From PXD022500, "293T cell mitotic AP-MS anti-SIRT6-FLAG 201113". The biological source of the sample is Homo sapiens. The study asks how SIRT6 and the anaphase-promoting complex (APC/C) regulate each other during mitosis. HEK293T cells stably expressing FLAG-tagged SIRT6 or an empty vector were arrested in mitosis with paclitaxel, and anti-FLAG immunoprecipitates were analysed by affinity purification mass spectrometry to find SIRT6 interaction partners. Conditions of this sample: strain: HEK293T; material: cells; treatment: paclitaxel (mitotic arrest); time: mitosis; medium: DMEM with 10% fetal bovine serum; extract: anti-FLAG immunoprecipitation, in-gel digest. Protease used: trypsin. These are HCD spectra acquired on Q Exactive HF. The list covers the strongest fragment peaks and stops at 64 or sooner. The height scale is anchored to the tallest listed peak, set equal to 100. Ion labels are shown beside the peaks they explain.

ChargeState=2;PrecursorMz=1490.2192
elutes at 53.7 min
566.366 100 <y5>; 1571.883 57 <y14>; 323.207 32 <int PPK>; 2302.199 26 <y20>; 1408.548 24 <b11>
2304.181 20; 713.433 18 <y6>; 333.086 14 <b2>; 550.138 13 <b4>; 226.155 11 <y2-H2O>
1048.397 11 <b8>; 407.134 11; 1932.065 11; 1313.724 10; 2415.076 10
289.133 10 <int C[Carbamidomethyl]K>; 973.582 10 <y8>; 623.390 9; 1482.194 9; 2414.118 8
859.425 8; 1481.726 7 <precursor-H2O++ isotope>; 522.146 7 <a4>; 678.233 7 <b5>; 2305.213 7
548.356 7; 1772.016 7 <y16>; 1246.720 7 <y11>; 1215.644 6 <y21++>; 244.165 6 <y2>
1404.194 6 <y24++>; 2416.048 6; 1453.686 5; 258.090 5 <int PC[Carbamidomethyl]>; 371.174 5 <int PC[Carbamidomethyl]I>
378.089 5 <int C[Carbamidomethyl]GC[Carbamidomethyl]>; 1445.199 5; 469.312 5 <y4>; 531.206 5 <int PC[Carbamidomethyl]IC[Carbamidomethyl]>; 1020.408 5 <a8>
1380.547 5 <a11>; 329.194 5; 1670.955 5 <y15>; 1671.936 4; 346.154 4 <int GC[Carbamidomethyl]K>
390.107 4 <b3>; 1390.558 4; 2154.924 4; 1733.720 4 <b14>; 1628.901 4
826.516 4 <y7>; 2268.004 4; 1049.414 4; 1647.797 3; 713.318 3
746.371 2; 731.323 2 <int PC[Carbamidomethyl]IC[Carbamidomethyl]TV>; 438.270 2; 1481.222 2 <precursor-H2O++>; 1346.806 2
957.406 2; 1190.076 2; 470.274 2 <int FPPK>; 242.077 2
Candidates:
1. [Carbamidomethyl]-DC[Carbamidomethyl]GC[Carbamidomethyl]KPC[Carbamidomethyl]IC[Carbamidomethyl]TVPEVSSVFIFPPKPK	75%
2. D[Carbamidomethyl]C[Carbamidomethyl]GC[Carbamidomethyl]KPC[Carbamidomethyl]IC[Carbamidomethyl]TVPEVSSVFIFPPKPK	10%
The site of the modification is ambiguous.
Precursor neutral mass: 2978.424 Da